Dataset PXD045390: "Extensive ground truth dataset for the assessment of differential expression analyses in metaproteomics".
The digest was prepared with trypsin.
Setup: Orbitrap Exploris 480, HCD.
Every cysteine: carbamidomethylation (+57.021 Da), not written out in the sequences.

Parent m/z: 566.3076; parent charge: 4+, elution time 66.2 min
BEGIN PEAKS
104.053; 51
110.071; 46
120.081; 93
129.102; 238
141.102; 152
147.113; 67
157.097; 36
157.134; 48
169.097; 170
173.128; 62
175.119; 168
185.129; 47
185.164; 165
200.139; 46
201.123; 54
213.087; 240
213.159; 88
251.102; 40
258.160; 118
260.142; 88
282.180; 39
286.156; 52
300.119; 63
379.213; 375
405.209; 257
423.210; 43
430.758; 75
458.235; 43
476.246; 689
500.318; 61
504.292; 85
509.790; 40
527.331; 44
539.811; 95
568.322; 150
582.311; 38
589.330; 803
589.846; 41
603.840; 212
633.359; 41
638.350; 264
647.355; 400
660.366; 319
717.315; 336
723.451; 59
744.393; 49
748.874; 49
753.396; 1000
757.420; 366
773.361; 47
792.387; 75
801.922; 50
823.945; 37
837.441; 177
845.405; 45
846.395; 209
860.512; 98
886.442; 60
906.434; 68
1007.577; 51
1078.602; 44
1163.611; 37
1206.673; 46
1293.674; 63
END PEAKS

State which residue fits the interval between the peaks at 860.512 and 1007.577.
The match is phenylalanine (F): gap 147.065, residue mass 147.068.

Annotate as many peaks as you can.
110.071 [imm H], 120.081 [imm F], 141.102 [int(PA-CO)], 157.134 [int(AL-CO)], 169.097 [int(PA)], 173.128 [int(VT-CO)], 175.119 [y1], 185.129 [int(AL)], 185.164 [a2], 201.123 [int(VT)], 213.087 [int(PD)], 213.159 [b2], 282.180 [int(PAL)], 300.119 [int(SPD)], 379.213 [y7^2], 405.209 [y3], 430.758 [b8^2], 458.235 [y4-H2O], 476.246 [y4], 504.292 [b9^2], 527.331 [b5], 539.811 [b10^2], 568.322 [b11^2], 589.330 [y5], 603.840 [b12^2], 638.350 [b13-H2O^2], 647.355 [b13^2], 660.366 [y6], 723.451 [b7], 744.393 [b15-H2O^2], 753.396 [b15^2], 757.420 [y7], 801.922 [b16^2], 837.441 [b17^2], 860.512 [b8], 1007.577 [b9], 1206.673 [b12]

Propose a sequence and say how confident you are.
IVTGRPVHFAGASPDPALATER - 0.99

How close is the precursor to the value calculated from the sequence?
The calculated m/z equals 566.3052; accordingly, the error equals +4.3 ppm.